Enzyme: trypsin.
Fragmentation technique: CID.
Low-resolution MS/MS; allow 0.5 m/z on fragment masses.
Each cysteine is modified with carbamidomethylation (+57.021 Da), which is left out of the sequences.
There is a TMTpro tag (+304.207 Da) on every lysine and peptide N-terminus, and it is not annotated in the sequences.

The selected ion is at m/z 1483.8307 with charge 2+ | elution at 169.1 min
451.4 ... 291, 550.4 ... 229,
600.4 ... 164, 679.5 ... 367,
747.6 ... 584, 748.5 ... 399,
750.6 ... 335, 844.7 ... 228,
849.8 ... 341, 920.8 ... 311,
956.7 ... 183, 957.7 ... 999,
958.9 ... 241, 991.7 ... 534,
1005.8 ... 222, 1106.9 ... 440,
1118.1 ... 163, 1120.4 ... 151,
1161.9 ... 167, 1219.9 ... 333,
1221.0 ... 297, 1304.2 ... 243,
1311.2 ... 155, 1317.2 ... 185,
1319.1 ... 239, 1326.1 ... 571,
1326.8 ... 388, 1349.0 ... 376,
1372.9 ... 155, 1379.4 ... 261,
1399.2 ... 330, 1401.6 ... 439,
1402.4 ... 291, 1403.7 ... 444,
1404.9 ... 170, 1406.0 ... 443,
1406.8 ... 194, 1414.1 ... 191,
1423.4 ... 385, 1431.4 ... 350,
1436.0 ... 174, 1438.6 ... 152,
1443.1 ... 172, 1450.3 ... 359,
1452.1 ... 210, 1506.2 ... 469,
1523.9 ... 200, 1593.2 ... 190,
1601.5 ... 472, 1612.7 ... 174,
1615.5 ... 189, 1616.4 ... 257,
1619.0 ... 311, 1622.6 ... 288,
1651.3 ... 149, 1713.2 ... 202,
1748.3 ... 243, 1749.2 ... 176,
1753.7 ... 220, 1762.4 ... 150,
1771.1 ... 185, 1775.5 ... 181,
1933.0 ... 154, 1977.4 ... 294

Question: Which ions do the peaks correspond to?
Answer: y1 = 451.4, y3 = 679.5, y4 = 750.6, y5 = 849.8, y6 = 920.8, y7 = 991.7, y8 = 1106.9, y9 = 1219.9, y10 = 1349.0, y15²⁺ = 1005.8, b4 = 747.6, b5 = 844.7, b6 = 957.7, b11 = 1619.0, b3-H2O = 600.4, b6 isotope = 958.9, y9 isotope = 1221.0

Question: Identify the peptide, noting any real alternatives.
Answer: {"LSLEPLPCYQLELDAAVAEVK": "99%"}

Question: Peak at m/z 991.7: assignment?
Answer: For m/z 991.7, the assignment is y7: the last 7 residues (AAVAEVK), charge 1+.

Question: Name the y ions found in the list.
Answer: y1, y3, y4, y5, y6, y7, y8, y9, y10 and y15.